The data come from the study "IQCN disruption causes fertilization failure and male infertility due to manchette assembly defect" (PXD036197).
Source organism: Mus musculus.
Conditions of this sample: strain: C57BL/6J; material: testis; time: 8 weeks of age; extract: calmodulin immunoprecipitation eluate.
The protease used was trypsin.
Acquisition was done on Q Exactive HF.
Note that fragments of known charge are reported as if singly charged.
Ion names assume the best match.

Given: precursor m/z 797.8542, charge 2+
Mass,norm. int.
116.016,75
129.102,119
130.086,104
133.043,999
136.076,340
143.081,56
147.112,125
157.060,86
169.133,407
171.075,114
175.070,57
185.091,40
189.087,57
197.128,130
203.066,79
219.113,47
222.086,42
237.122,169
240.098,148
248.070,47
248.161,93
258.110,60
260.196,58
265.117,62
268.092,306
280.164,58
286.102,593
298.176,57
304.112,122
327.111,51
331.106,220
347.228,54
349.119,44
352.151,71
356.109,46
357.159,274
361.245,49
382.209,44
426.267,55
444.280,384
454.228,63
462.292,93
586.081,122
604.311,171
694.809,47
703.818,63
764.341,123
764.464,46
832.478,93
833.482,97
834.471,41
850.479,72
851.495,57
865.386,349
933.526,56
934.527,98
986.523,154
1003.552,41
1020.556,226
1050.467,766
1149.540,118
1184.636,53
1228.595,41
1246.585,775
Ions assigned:
* 147.112 = y1 +K
* 260.196 = y2 +L
* 347.228 = y3 +S
* 444.280 = y4 +P
* 604.311 = y5 +C[Carbamidomethyl]
* 764.341 = y6 +C[Carbamidomethyl]
* 865.386 = y7 +T
* 1050.467 = y9 +GQ
* 1149.540 = y10 +V
* 1246.585 = y11 +P
* 703.818 = y12²⁺ +C[Carbamidomethyl]
* 189.087 = b2 +TS
* 349.119 = b3 +C[Carbamidomethyl]
* 129.102 = y1-H2O
* 130.086 = y1-NH3
* 426.267 = y4-H2O
* 1228.595 = y11-H2O
* 694.809 = y12-H2O²⁺
* 171.075 = b2-H2O
* 331.106 = b3-H2O
* 280.164 = int PSL-H2O
* 298.176 = int PSL
* 357.159 = int C[Carbamidomethyl]PV
* 382.209 = int PVGQ
* 133.043 = imm(C(cam))
Proposed sequence: TSC[Carbamidomethyl]PVGQTC[Carbamidomethyl]C[Carbamidomethyl]PSLK (very strong)
Modifications: carbamidomethylation on C3, carbamidomethylation on C9 and carbamidomethylation on C10 | Molecular formula: C63H107N19O23S3 | Error: -0.7 ppm | Matched intensity: 54% | Neutral mass: 1593.694 Da | Order not fixed by the main ion series: T1-S2, G6-Q7